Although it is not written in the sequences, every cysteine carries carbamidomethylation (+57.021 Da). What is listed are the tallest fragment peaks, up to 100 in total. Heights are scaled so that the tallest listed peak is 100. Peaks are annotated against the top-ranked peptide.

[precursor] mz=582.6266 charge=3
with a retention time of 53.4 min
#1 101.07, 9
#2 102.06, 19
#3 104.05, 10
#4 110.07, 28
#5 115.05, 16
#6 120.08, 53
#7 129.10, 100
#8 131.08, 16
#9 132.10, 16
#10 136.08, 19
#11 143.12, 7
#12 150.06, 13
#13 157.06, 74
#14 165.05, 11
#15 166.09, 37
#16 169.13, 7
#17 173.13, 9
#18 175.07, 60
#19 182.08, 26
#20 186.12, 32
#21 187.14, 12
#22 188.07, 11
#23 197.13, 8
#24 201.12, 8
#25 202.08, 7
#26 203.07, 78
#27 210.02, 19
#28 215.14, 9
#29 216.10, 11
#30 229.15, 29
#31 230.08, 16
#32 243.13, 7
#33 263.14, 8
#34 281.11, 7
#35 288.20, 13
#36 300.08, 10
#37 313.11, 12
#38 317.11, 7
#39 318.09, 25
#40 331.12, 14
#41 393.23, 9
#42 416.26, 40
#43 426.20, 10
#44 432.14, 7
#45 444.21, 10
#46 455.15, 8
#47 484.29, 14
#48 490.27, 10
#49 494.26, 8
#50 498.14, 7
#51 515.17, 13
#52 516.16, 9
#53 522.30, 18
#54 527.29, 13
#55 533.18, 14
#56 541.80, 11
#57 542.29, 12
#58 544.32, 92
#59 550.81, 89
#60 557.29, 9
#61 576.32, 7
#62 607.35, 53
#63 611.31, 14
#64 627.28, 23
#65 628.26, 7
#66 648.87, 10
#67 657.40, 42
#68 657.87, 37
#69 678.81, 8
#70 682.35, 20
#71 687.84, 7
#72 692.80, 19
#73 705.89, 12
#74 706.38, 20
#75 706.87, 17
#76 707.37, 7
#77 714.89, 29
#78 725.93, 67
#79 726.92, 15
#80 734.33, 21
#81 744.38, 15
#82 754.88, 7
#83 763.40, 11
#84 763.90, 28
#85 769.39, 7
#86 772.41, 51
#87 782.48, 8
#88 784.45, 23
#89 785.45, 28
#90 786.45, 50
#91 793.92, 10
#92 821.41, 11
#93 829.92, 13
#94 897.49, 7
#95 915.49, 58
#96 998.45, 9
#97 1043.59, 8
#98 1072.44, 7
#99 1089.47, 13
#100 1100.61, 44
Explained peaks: 101.07: imm Q | 102.06: imm E | 132.10: y1 | 175.07: a2 | 186.12: GK internal | 187.14: TI-CO internal | 197.13: TI-H2O internal | 202.08: DN-CO internal | 203.07: b2 | 215.14: TI internal | 216.10: NT internal | 230.08: DN internal | 243.13: EI internal | 288.20: y2 | 300.08: b3-H2O | 313.11: DNT-H2O internal | 318.09: b3 | 331.12: DNT internal | 416.26: y3 | 432.14: b4 | 444.21: DNTI internal | 515.17: b5-H2O | 516.16: b5-NH3 | 522.30: y8 2+ | 527.29: y4-NH3 | 533.18: b5 | 541.80: y9-H2O 2+ | 542.29: y9-NH3 2+ | 544.32: y4 | 550.81: y9 2+ | 607.35: y10 2+ | 628.26: b6-H2O | 648.87: y11-H2O 2+ | 657.40: y5 | 657.87: y11 2+ | 705.89: y12-H2O 2+ | 706.38: y12-NH3 2+ | 714.89: y12 2+ | 763.40: y13-H2O 2+ | 763.90: y13-NH3 2+ | 772.41: y13 2+ | 786.45: y6 | 821.41: y14-NH3 2+ | 829.92: y14 2+ | 915.49: y7 | 1043.59: y8 | 1072.44: b10-NH3 | 1089.47: b10 | 1100.61: y9
Peptide call: SDDNTIGKEEIQQRL (very strong)
Modified residues: none
Calculated mass: 1744.8592 Da
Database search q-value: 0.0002
Protein: Spectrin alpha chain, non-erythrocytic 1 (SPTAN1, Q13813)
Organism: Homo sapiens
Measured neutral mass: 1744.858 Da
Order taken from the database: none

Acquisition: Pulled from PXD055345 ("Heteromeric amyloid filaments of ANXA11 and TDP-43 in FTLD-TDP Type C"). Organism: Homo sapiens. The peptides come from proteins digested with chymotrypsin. The measurements used Q Exactive Plus as the mass spectrometer and HCD for fragmentation.